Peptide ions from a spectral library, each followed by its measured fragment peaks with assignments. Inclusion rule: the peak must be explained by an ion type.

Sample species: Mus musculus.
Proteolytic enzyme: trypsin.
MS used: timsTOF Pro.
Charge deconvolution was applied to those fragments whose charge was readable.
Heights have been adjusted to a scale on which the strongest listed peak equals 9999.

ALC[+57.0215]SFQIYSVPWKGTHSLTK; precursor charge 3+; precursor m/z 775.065
345.162 (873)(b3) 377.124 (781)(C[+57.0215]SF-H2O internal) 395.135 (651)(C[+57.0215]SF internal) 405.213 (448)(QIY internal) 448.275 (566)(y4) 523.195 (1167)(C[+57.0215]SFQ internal) 561.253 (550)(b5-H2O) 585.343 (525)(y5) 670.867 (438)(y12²⁺) 707.363 (529)(PWKGTH internal)
743.401 (2583)(y7) 871.503 (1556)(y8) 1154.629 (9999)(y10) 1616.866 (1763)(y14) 1744.943 (2075)(y15) 1892.005 (2258)(y16) 1979.042 (5478)(y17) 2121.060 (1166)(y18-H2O) 2139.064 (4043)(y18)
Match confidence: confident

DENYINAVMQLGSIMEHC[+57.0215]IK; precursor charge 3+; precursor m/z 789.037
245.077 (2563)(b2) 359.118 (2920)(b3) 373.187 (4094)(MQL internal) 420.224 (1833)(y3) 494.187 (3525)(a4) 522.180 (2898)(b4) 557.287 (6235)(y4) 594.293 (2187)(y10²⁺) 686.317 (2043)(y5) 714.849 (2440)(y12-H2O²⁺)
817.373 (9999)(y6) 1052.514 (1855)(y18-NH3²⁺) 1074.521 (5102)(y9) 1297.629 (5703)(y11-H2O) 1446.682 (4472)(y12) 1843.910 (5458)(y16)
Match confidence: confident